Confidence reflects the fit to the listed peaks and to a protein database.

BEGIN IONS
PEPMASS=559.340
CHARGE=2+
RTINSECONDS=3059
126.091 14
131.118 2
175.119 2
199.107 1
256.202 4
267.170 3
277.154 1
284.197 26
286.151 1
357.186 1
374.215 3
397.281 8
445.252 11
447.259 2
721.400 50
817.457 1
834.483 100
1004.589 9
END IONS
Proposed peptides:
  LK(ac)LYLAAQR 90%
Modifications: acetylation on K2 | Formula: C52H88N14O13 | Theoretical neutral mass: 1116.6655 Da | Explained intensity: 99% | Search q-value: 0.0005
Identified fragments:
| m/z | ion |
|---|---|
| 175.12 | y1 |
| 374.22 | y3 |
| 445.25 | y4 |
| 721.40 | y6 |
| 834.48 | y7 |
| 1004.59 | y8 |
| 284.20 | b2 |
| 397.28 | b3 |
| 286.15 | y2-17 |
| 357.19 | y3-17 |
| 817.46 | y7-17 |
| 267.17 | b2-17 |
| 256.20 | a2 |
| 277.15 | int. LY |
| 447.26 | int. K(ac)LY |
| 126.09 | imm(K(ac)-17) |

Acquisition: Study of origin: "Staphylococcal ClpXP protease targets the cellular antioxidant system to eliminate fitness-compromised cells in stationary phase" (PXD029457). Source species: Staphylococcus aureus. The proteins were cleaved with trypsin. The mass spectrometer was Orbitrap Fusion Lumos.